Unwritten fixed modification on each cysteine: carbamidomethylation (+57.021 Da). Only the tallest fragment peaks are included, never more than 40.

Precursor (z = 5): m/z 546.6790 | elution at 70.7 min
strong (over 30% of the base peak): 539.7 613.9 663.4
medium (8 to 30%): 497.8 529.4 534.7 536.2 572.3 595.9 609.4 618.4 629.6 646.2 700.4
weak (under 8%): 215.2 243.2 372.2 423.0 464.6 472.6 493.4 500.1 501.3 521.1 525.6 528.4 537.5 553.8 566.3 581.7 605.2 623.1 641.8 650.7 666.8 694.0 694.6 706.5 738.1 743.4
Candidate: IEEELETTAEYHGKSVFYSIKQK, probability 90%
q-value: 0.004
Protein's organism: Borreliella burgdorferi
Observed mass: 2728.359 Da
Annotation: 663.4 y17^3, 595.9 y15^3, 629.6 y16^3, 646.2 b11-18^2 or b11-17^2, 529.4 y13^3, 572.3 y14^3, 243.2 b2, 501.3 b4, 743.4 b6, 372.2 b3

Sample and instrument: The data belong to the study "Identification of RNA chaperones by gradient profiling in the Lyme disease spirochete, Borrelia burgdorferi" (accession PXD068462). The specimen is from Borreliella burgdorferi. Conditions of this sample: run type: fraction series; strain: B31-5A4; material: cell lysate; medium: BSK-II medium; extract: glycerol gradient 10-40% fraction; fraction: fraction 5. The protease used was trypsin. MS2 spectra: CID, acquired on LTQ Orbitrap Velos. Fragments were measured at unit resolution, so match them within 0.5 m/z.